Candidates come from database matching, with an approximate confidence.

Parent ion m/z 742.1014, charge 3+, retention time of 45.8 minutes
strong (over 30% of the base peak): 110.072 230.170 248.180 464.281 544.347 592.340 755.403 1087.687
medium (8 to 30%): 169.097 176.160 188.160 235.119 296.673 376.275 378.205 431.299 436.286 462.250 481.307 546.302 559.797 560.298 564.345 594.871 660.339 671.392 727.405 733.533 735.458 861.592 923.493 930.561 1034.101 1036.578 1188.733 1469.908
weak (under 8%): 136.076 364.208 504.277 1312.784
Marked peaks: 376.275 [y1], 733.533 [y2], 861.592 [y3], 431.299 [y3^2+], 1087.687 [y5], 544.347 [y5^2+], 1188.733 [y6], 594.871 [y6^2+], 1469.908 [y9], 735.458 [y9^2+], 464.281 [b2], 592.340 [b3], 296.673 [b3^2+], 755.403 [b4], 378.205 [b4^2+], 923.493 [b6], 462.250 [b6^2+], 1036.578 [b7], 436.286 [a2], 564.345 [a3], 727.405 [a4], 169.097 [PA internal], 110.072 [immonium H], 136.076 [immonium Y], 230.170 [tag ion]
Peptide: (tmt)-PHQYPALTPEQK(tmt)K(tmt)
How sure: 99%
PTMs: a TMT 6/10/11-plex tag on the N-terminus, a TMT 6/10/11-plex tag on K12 and a TMT 6/10/11-plex tag on K13
Formula: C94[13C]12H169N22[15N]3O26
Matched intensity: 77%
Backbone bonds with an ion: 9 of 12
Order taken from the database: P1-H2, P5-A6, P9-E10

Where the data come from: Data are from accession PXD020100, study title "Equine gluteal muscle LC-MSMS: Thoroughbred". Taxon: Equus caballus. Peptides were generated by digestion with trypsin. The peptides were measured on Q Exactive HF.